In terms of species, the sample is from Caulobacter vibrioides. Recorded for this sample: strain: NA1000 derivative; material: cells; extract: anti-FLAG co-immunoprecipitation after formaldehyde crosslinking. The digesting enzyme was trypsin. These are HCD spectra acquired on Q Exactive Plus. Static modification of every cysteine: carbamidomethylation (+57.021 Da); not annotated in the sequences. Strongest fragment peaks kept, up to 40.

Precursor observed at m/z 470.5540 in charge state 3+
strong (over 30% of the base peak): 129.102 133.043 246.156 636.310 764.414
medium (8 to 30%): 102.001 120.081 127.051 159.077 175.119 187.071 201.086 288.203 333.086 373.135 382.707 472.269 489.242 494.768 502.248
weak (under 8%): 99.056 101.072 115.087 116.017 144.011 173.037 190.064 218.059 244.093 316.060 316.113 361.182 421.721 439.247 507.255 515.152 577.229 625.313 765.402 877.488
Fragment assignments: 175.119 y1 +R | 246.156 y2 +A | 361.182 y3 +D | 489.242 y4 +Q | 636.310 y5 +F | 382.707 y6++ +K | 877.488 y7 +I | 439.247 y7++ | 625.313 y11++ | 218.059 b2 +CG | 333.086 b3 +D | 494.768 y8-H2O++ | 515.152 b5-H2O | 133.043 a1 | 190.064 a2 | 159.077 internal DA-CO | 187.071 internal DA | 201.086 internal AE | 244.093 internal QD | 316.113 internal DAE | 373.135 internal GDAE | 101.072 Imm-Q | 120.081 Imm-F
Putative peptide: CGDAEIKFQDAR
Probability: 99%
Mods: only the fixed ones
Explained intensity: 62%
Cleavages seen: 10 of 11
Protein: Lysozyme inhibitor LprI-like N-terminal domain-containing protein (CCNA_03089, A0A0H3CBD6)
Measured neutral mass: 1408.640 Da
Order not fixed by the main ion series: A4-E5